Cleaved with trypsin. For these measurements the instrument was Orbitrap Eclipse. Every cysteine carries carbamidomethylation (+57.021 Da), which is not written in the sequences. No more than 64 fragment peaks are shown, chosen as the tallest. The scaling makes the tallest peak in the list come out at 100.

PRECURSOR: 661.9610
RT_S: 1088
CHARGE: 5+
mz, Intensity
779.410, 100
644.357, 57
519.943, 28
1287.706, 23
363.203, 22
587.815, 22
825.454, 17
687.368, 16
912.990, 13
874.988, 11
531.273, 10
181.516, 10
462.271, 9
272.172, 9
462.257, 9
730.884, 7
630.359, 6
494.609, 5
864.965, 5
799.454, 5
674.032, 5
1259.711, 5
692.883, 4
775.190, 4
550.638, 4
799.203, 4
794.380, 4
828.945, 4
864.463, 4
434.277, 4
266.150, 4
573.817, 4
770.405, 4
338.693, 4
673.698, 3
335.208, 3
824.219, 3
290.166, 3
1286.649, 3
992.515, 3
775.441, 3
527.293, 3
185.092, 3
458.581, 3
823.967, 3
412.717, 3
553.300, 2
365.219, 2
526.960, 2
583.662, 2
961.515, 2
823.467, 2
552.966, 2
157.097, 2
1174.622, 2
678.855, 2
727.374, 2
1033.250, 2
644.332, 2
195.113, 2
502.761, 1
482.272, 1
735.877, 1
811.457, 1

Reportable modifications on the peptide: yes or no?
Nope.

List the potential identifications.
REELEHPLGLIPPPAVPSPQRPAPPASAEPR (0.99)

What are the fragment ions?
ion	m/z
y15 2+	779.410
b11 2+	644.357
y15 3+	519.943
b11	1287.706
internal PPPA	363.203
b10 2+	587.815
b15 2+	825.454
y13 2+	687.368
y18 2+	912.990
b16 2+	874.988
b9 2+	531.273
internal PPPAV	462.271
y2	272.172
b12 3+	462.257
y14 2+	730.884
b13 3+	494.609
y17 2+ isotope	864.965
y20 3+ isotope	674.032
a11	1259.711
b12 2+	692.883
b15 3+	550.638
b6	794.380
y16 2+	828.945
y17 2+	864.463
internal PPA	266.150
y15-H2O 2+	770.405
y20 3+	673.698
y10	992.515
b14 3+ isotope	527.293
internal PS	185.092
y13 3+	458.581
y8 2+	412.717
y16 3+ isotope	553.300
internal PPAV	365.219
b14 3+	526.960
b16 3+	583.662
y19 2+	961.515
y16 3+	552.966
internal PS-CO	157.097
b10	1174.622
y13-NH3 2+	678.855
y7	727.374
internal PP	195.113
b8 2+	502.761